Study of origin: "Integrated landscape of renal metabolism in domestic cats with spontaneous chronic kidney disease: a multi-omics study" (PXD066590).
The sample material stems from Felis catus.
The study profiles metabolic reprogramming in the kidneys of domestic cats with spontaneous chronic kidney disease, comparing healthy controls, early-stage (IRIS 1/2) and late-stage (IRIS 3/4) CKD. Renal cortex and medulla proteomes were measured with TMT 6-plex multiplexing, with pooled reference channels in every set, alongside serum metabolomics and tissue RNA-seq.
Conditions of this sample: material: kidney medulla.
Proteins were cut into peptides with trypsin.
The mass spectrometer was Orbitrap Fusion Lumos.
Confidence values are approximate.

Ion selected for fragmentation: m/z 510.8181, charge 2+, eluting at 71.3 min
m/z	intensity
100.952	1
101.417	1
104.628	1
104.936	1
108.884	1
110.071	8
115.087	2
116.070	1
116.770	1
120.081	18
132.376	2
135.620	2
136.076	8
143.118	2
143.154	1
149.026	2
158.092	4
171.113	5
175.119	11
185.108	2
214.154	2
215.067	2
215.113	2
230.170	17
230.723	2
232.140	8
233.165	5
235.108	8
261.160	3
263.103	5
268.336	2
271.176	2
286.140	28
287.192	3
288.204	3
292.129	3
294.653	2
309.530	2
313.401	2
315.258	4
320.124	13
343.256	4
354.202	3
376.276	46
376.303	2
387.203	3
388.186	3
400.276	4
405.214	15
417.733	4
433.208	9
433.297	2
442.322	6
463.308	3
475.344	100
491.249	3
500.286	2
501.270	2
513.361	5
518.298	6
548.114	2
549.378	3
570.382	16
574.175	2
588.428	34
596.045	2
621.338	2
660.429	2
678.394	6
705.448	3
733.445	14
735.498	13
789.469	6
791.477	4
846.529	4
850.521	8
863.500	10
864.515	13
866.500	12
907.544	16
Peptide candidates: {"IGDFIVK[+229.1629]": "95%"}
Formula: C46[13C]4H82N9[15N]O12
Bond coverage: 6 of 6
Order not fixed by the main ion series: none
Annotation:
  120.08 immonium F
  143.12 a2+
  171.11 b2+
  230.17 whole tag
  233.17 internal FI-CO
  235.11 internal DF-CO
  261.16 internal FI
  263.10 internal DF
  286.14 b3+
  320.12 internal GDF
  376.28 y1+
  405.21 a4+
  433.21 b4+
  475.34 y2+
  588.43 y3+
  735.50 y4+
  850.52 y5+
  907.54 y6+